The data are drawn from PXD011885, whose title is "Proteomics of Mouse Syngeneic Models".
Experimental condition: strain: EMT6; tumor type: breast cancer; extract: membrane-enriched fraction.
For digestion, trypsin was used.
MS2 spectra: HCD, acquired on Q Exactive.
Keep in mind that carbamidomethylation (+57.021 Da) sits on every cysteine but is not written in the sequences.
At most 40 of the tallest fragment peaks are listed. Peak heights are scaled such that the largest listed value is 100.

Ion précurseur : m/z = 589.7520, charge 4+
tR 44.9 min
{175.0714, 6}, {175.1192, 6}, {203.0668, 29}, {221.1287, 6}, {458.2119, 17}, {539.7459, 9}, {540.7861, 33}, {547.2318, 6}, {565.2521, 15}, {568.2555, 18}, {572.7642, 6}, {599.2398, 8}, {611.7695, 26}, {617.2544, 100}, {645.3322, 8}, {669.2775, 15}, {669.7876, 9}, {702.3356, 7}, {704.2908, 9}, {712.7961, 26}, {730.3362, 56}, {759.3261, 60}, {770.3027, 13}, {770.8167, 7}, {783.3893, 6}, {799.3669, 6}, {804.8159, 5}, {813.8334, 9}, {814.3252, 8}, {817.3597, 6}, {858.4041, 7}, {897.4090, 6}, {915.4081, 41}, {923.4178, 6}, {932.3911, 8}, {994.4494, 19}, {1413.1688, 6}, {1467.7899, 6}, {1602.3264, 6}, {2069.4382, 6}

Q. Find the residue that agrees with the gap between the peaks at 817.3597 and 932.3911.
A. The difference is 115.0314, which corresponds to aspartate (D), residue mass 115.0269.

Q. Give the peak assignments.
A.
- b5, 617.2544
- y7, 759.3261
- b6, 730.3362
- y9, 915.4081
- int. DS, 203.0668
- y14++, 712.7961
- y12++, 611.7695
- y11++, 568.2555
- y9++, 458.2119
- y5, 565.2521
- y13++, 669.2775
- y15++, 770.3027
- y10++, 539.7459
- y14-NH3++, 704.2908
- y16++, 813.8334
- b8, 932.3911
- b5-H2O, 599.2398
- y8, 858.4041
- int. DS-CO, 175.0714
- b7-H2O, 799.3669
- y5-H2O, 547.2318
- y9-H2O, 897.4090
- b7, 817.3597
- y16-H2O++, 804.8159

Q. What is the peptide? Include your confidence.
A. ERDSELSDSDSGYGVGHSESDK (prob. 0.99)

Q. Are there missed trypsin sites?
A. Total missed: 1 (after R2).

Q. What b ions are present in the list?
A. b5, b6, b7 and b8.

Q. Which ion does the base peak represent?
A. Assignment for m/z 617.2544: b5, i.e. the first 5 residues (ERDSE), charge 1+.

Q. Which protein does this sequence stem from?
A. E3 ubiquitin-protein ligase UHRF1 (Uhrf1, Q8VDF2), residues 85 to 106.